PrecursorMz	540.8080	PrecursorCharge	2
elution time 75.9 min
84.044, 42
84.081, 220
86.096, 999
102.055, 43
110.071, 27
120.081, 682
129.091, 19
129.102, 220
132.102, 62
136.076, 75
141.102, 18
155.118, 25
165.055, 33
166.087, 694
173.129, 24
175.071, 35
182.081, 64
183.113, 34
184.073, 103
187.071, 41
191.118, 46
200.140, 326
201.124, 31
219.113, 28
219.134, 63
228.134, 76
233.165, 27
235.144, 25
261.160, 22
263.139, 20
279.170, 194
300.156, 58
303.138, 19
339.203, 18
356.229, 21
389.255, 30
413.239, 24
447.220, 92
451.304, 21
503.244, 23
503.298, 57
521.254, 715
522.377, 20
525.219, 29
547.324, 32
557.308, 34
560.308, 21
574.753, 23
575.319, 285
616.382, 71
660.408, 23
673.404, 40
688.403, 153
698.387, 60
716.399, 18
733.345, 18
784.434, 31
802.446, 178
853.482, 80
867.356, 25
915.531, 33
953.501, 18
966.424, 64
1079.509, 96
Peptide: NIKFIGELF [firm, 99%]
Modified residues: none
Share of listed intensity explained: 61%
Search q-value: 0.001
Observed mass: 1079.601 Da
What each peak is:
imm(L/I) 86.096
y1 166.087
imm(F) 120.081
a2 200.140
imm(K-NH3) 84.081
y2 279.170
b7 802.446
y4-H2O 447.220
y7 853.482
b2 228.134
b5 616.382
internal-IGE 300.156
b4 503.298
imm(E) 102.055
imm(E-H2O) 84.044
internal-GE 187.071
b6 673.404
b8 915.531
b7-H2O 784.434
internal-IKF 389.255
internal-IGEL 413.239
y2-H2O 261.160
b3 356.229
y5-H2O 560.308
b3-NH3 339.203

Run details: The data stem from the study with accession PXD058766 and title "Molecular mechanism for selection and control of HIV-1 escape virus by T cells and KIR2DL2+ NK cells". Organisms in this study: Homo sapiens and Human immunodeficiency virus 1. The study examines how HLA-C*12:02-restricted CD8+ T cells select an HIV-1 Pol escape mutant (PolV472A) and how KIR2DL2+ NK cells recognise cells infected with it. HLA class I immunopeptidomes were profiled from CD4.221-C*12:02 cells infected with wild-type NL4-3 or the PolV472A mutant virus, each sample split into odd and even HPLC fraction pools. Conditions of this sample: strain: CD4.221-C*12:02; material: B lymphoblastoid cells; treatment: HIV-1 NL4-3 PolV472A infection; genotype: virus Pol V472A mutant; time: 3 days post infection; extract: HLA class I peptides (W6/32 immunoprecipitation); fraction: even fraction pool. The peptides were measured without protease digestion. Acquisition instrument: Q Exactive HF.